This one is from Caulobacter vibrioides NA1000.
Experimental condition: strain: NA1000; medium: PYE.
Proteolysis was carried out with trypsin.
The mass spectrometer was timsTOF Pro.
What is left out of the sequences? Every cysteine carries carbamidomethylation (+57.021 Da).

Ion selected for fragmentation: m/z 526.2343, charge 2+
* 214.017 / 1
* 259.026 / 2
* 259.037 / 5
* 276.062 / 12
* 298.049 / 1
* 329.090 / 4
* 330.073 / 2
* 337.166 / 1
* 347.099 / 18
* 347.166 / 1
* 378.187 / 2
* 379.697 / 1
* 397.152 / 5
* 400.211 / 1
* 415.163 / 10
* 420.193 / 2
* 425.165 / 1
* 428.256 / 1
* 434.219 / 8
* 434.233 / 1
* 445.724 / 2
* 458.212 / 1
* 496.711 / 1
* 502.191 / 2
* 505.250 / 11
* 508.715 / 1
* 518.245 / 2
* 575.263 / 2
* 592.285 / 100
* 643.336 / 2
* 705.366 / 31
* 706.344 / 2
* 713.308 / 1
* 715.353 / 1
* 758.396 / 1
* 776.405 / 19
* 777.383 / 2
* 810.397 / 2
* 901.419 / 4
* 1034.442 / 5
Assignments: {"434.219": "y4", "505.250": "y5", "592.285": "y6", "705.366": "y7", "776.405": "y8", "276.062": "b2", "347.099": "b3", "575.263": "y6-NH3", "758.396": "y8-H2O", "379.697": "y8-H2O++", "259.037": "b2-NH3", "329.090": "b3-H2O", "330.073": "b3-NH3"}
Match: CN[Deamidated]AISAGAMR
Conf.: near certain
Modified residues: deamidation on N2; Formula: C40H70N14O15S2; Intensity explained: 77%; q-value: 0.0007; Neutral mass: 1050.454 Da